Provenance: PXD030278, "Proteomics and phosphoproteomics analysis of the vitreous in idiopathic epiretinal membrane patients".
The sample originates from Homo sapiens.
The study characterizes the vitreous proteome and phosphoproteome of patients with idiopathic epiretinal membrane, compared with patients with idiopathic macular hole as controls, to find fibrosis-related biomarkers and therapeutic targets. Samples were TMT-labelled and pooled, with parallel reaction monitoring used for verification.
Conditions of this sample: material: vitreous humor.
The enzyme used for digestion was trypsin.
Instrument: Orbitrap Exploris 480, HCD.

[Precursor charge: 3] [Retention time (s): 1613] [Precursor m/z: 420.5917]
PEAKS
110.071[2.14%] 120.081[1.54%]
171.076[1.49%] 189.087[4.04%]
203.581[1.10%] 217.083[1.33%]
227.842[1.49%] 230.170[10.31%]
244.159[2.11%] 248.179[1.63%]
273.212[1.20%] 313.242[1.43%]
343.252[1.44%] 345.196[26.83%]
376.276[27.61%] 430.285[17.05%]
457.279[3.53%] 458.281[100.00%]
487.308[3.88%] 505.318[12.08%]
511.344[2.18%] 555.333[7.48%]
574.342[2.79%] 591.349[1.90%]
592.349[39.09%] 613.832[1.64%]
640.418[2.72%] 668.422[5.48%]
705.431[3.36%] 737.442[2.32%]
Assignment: [TMT6plex]-DLPISEK[TMT6plex]
Certainty: 0.99
Other candidates: n/a
Modifications: a TMT 6/10/11-plex tag on the N-terminus and a TMT 6/10/11-plex tag on K7; Elemental formula: C51[13C]8H100N10[15N]2O17; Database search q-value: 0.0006; Taxon: Homo sapiens; Precursor neutral mass: 1258.753 Da; Residues whose order the peaks leave open: none
Interpreted peaks: y1 at 376.276, y2 at 505.318, y3 at 592.349, y4 at 705.431, b1 at 345.196, b2 at 458.281, b3 at 555.333, b4 at 668.422, y2-H2O at 487.308, y2-H2O(2+) at 244.159, y3-H2O at 574.342, b5-H2O at 737.442, a2 at 430.285, a4 at 640.418, internal SE-CO at 189.087, internal SE at 217.083, intact tag at 230.170